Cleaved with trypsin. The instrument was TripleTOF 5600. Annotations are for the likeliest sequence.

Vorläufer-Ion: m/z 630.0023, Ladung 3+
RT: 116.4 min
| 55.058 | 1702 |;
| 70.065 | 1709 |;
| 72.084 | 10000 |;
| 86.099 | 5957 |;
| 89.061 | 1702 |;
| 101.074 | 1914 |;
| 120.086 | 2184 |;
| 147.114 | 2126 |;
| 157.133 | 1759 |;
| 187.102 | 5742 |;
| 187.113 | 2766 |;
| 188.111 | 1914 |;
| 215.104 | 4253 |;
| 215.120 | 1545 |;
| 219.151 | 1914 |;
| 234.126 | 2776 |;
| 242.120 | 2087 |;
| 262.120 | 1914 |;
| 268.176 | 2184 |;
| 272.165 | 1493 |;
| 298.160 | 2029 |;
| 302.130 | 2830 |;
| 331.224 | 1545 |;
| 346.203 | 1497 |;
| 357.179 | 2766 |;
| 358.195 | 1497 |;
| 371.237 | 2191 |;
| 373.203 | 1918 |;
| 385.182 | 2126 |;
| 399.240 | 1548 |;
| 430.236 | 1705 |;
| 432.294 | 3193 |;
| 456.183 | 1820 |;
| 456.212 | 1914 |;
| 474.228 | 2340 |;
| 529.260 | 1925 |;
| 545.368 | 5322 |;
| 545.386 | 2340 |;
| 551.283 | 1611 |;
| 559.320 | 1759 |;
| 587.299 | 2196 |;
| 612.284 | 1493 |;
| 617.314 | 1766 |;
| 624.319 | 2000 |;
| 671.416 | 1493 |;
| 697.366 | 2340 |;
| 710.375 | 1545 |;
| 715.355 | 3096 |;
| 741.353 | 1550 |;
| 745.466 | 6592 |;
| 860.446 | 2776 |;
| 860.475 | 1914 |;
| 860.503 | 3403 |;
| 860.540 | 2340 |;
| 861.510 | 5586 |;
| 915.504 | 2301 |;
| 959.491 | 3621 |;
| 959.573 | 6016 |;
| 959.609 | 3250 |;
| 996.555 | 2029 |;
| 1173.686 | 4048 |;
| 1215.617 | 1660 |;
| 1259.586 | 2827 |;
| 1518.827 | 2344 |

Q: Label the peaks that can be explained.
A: 147.114 (y1), 331.224 (y3), 432.294 (y4), 545.368 (y5), 745.466 (y7), 860.503 (y8), 959.573 (y9), 1173.686 (y11), 215.104 (b2), 302.130 (b3), 474.228 (b5), 587.299 (b6), 715.355 (b7), 385.182 (b4-H2O), 456.212 (b5-H2O), 697.366 (b7-H2O), 187.113 (a2), 624.319 (precursor-NH3³⁺), 357.179 (int(LQD)), 373.203 (int(STAL)), 72.084 (imm V), 86.099 (imm L/I), 101.074 (imm Q)

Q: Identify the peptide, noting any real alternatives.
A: DVSTALQDVVDSIITAIK
Estimated confidence: very strong, 99%

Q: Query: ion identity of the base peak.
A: Peak m/z 72.084 -> imm V: the immonium ion of valine.